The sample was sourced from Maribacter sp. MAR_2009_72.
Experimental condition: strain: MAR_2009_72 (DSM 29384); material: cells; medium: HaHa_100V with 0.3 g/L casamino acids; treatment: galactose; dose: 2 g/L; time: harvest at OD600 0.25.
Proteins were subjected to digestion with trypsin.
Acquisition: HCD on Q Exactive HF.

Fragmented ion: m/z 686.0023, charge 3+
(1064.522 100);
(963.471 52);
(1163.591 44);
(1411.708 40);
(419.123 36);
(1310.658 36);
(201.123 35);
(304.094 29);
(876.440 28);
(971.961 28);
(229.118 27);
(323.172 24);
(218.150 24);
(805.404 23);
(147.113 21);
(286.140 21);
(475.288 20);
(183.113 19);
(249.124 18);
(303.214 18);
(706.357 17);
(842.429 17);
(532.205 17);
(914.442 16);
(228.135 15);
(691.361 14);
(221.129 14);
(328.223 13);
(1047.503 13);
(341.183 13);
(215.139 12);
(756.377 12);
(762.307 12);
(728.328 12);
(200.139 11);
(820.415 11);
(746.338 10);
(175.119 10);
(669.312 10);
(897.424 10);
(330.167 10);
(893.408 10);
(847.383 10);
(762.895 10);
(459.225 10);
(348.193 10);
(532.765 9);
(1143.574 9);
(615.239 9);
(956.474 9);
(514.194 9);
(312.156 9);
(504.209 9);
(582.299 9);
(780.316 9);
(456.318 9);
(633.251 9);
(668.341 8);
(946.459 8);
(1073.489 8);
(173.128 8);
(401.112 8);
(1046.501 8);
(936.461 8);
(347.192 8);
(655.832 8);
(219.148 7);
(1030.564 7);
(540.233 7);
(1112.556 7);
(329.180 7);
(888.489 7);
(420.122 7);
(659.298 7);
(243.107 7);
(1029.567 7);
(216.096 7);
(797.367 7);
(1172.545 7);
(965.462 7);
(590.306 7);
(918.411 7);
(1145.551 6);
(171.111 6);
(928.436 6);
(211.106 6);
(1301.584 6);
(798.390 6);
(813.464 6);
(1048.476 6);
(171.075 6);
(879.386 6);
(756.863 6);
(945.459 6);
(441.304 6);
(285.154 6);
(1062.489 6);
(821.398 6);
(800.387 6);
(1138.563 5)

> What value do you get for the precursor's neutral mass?
With 1.00728 as the proton mass, (m/z − 1.00728) × 3 = 2054.985 Da.

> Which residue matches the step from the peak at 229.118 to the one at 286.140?
Here the gap is 57.022, a match for glycine (G) with its residue mass of 57.021.

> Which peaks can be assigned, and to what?
y10	1064.52
y9	963.47
y11	1163.59
y13	1411.71
N(+0.98)GMD internal	419.12
y12	1310.66
a2	201.12
N(+0.98)GM internal	304.09
y8	876.44
y18²⁺	971.96
b2	229.12
y2	218.15
y7	805.40
y1	147.11
b3	286.14
y4	475.29
TF internal	249.12
y13²⁺	706.36
b5	532.21
y17²⁺	914.44
y6	691.36
TF-CO internal	221.13
y10-NH3	1047.50
IT internal	215.14
b7-H2O	728.33
y2-H2O	200.14
y15²⁺	820.42
b7	746.34
y3-NH3	330.17
b8	893.41
y14²⁺	762.90
TFV internal	348.19
y10²⁺	532.77
b5-H2O	514.19
a5	504.21
y11²⁺	582.30
y10-H2O	1046.50
y3	347.19
y12²⁺	655.83
y3-H2O	329.18
NT internal	216.10
b2-H2O	211.11
y9-H2O	945.46

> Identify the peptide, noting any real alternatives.
IN(+0.98)GMDITFVTSANTDKEAK, probability 0.98

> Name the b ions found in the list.
b2, b3, b5, b7 and b8.

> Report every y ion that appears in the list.
y1, y2, y3, y4, y6, y7, y8, y9, y10, y11, y12, y13, y14, y15, y17 and y18.

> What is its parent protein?
Large ribosomal subunit protein uL5 (rplE, A0A1H4NB15, Maribacter dokdonensis), residues 152 to 170.